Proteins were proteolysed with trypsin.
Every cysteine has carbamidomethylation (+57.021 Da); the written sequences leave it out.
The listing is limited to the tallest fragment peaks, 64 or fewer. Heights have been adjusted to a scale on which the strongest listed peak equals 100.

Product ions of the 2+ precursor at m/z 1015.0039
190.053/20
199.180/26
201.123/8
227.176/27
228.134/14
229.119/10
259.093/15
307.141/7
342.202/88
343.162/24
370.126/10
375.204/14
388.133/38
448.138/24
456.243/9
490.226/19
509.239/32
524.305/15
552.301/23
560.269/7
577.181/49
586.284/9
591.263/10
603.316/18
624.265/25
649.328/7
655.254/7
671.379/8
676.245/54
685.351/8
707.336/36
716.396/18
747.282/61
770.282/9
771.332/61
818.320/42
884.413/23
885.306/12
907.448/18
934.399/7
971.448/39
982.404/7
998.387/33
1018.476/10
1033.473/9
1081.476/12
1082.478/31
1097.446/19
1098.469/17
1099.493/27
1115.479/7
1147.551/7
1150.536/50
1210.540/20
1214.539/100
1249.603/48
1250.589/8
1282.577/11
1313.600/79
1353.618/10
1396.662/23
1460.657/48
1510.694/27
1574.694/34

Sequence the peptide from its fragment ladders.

The precursor has m/z 1015.0039 and charge 2+, which gives a neutral mass of 2027.993 Da.

Start at 19.018 (water plus a proton) and follow the y series from the C-terminus:
y(n) 509.239: +490.221 = a gap of unknown composition
y(n) 624.265: +115.026 = D
y(n) 771.332: +147.067 = F
y(n) 884.413: +113.081 = L/I
y(n) 971.448: +87.035 = S
y(n) 1099.493: +128.045 = Q
y(n) 1214.539: +115.046 = D
y(n) 1313.600: +99.061 = V
y(n) 1460.657: +147.057 = F
y(n) 1574.694: +114.037 = N
Last y ion to whole peptide (MH+): 454.31 = a gap of unknown composition

b series, N-terminal residue first, counted from a proton (1.007):
b2 227.176: +226.169 = a gap consistent with L/I + L/I
b3 342.202: +115.026 = D
b(n) 716.396: +374.194 = a gap of unknown composition

Between the cleavages of b 342.202 and y 1574.694, by the precursor mass: 113.11 = L/I

Combined: [226.169]DLNFVDQSLFD[490.221]. These steps give only the mass of each gap. Any L could be I.

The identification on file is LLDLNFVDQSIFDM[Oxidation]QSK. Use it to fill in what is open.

LL weighs 226.168, for the gap of 226.169.
M[Oxidation]QSK weighs 490.221, for the gap of 490.221.
Its calculated mass is 2027.987 Da, and the precursor gives 2027.993.

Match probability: 99%
Fragment ions: 509.239 is y4 | 624.265 is y5 | 771.332 is y6 | 884.413 is y7 | 971.448 is y8 | 1099.493 is y9 | 1214.539 is y10 | 1313.600 is y11 | 1460.657 is y12 | 1574.694 is y13 | 227.176 is b2 | 342.202 is b3 | 716.396 is b6 | 560.269 is y5-CH4SO | 707.336 is y6-CH4SO | 907.448 is y8-CH4SO | 1082.478 is y9-NH3 | 1150.536 is y10-CH4SO | 1249.603 is y11-CH4SO | 552.301 is b5-NH3 | 199.180 is a2 | 201.123 is SI internal | 228.134 is LN internal | 229.119 is LD internal | 343.162 is DLN internal | 375.204 is LNF internal | 456.243 is LDLN internal | 490.226 is DLNF internal